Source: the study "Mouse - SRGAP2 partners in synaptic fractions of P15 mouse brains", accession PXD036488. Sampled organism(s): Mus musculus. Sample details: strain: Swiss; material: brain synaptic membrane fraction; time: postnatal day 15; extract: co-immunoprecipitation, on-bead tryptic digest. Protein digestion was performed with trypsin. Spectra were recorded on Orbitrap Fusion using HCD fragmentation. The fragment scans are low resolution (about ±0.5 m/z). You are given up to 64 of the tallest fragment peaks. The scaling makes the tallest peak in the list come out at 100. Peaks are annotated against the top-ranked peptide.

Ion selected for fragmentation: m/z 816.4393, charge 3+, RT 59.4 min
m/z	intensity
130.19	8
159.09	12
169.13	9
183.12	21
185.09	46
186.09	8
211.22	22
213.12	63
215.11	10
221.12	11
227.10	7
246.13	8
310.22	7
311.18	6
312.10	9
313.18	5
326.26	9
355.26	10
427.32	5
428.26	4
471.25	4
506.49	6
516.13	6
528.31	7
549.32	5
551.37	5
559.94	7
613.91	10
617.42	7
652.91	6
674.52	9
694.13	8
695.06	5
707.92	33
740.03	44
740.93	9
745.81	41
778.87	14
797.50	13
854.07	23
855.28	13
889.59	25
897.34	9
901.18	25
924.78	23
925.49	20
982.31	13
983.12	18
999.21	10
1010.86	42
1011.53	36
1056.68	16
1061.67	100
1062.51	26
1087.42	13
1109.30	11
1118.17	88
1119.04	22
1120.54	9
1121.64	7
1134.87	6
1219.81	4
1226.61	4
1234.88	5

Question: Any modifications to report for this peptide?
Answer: The answer is no.

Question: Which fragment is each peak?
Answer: 246.13: y2 +AR, 1226.61: y11, 613.91: y11^2, 740.03: y13^2 +HD, 797.50: y14^2 +D, 854.07: y15^2 +L, 889.59: y16^2 +A, 925.49: y17^2 +A, 982.31: y18^2 +D, 1010.86: y19^2 +G, 674.52: y19^3, 1061.67: y20^2 +T, 1118.17: y21^2 +I, 745.81: y21^3, 778.87: y22^3 +V, 213.12: b2 +IV, 326.26: b3 +I, 427.32: b4 +T, 1109.30: y21-H2O^2, 185.09: a2

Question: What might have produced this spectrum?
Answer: IVITGDAALDHDQALAQAIREAR
Posterior probability: 0.99
Close rivals: none found

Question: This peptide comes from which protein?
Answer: Band 4.1-like protein 2 (Epb41l2, O70318), residues 941 to 963.

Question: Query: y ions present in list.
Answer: y2, y11, y13, y14, y15, y16, y17, y18, y19, y20, y21 and y22.

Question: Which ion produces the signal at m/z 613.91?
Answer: For m/z 613.91, the assignment is y11^2: the last 11 residues (QALAQAIREAR), charge 2+.